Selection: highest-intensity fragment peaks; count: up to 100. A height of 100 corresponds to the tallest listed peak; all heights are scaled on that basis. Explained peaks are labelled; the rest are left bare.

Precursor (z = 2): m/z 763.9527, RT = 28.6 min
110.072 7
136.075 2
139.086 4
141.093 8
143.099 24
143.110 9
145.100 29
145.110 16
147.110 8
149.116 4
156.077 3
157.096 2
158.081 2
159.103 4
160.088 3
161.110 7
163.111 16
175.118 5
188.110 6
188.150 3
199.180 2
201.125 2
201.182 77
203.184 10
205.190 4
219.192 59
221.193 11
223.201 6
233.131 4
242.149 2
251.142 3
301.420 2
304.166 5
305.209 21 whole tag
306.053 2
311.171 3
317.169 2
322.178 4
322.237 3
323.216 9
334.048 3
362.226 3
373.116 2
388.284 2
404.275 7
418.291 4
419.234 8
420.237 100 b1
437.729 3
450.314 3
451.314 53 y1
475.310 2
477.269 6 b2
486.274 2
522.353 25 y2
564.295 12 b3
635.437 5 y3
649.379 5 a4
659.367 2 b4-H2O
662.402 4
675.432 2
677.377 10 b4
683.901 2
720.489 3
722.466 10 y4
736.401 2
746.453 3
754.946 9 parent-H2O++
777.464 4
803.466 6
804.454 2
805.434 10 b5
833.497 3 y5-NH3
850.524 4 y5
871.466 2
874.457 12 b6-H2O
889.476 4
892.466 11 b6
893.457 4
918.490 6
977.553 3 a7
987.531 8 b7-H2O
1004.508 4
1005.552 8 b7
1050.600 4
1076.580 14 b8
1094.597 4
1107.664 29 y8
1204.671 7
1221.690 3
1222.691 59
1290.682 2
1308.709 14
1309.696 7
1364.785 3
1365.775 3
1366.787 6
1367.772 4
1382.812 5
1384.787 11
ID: [iTRAQ8plex]-N[Deamidated]GSIQSIAK[iTRAQ8plex] (99%)
Mass error: -1.1 ppm
Bond coverage: 8 of 8
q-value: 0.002
Protein match: Ribonucleoside-diphosphate reductase (C7M84_019411, A0A3R7NNT8)
Observed mass: 1525.891 Da
Stretches of unproven order: none

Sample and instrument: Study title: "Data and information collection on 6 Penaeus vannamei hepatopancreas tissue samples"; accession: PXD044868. In terms of species, the sample is from Penaeus vannamei. The sample: material: hepatopancreas; treatment: white spot syndrome virus infection; time: 12 h post infection. The digestion used trypsin. Instrument | Q Exactive HF.